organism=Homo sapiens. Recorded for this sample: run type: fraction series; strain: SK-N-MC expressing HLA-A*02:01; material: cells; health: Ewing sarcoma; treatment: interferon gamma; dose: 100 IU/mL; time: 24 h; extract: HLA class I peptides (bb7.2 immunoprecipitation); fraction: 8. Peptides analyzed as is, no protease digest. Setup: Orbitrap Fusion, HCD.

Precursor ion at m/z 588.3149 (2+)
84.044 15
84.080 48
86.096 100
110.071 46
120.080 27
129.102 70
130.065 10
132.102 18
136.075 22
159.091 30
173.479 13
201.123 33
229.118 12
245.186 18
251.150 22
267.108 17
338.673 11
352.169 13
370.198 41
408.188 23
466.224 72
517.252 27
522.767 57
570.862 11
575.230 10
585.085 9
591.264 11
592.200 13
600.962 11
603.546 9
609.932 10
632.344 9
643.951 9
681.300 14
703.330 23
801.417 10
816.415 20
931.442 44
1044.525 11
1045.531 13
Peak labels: 132.10 = y1+, 245.19 = y2+, 251.15 = b2+, 517.25 = b4+, 703.33 = b5+, 352.17 = b5++, 816.42 = b6+, 931.44 = b7+, 466.22 = b7++, 1044.53 = b8+, 522.77 = b8++, 370.20 = b3-H2O+, 201.12 = int(ID-CO), 229.12 = int(ID), 267.11 = int(HE), 84.04 = imm E-H2O, 86.10 = imm L/I, 110.07 = imm H, 159.09 = imm W, 1045.53 = b8+ isotope
Possible peptides:
1) HLHEWIDLI	99%
Modified residues: none | Molecular formula: C56H82N14O14 | Precursor mass error: +1.5 ppm | Backbone bonds with an ion: 6 of 8 | Precursor neutral mass: 1174.615 Da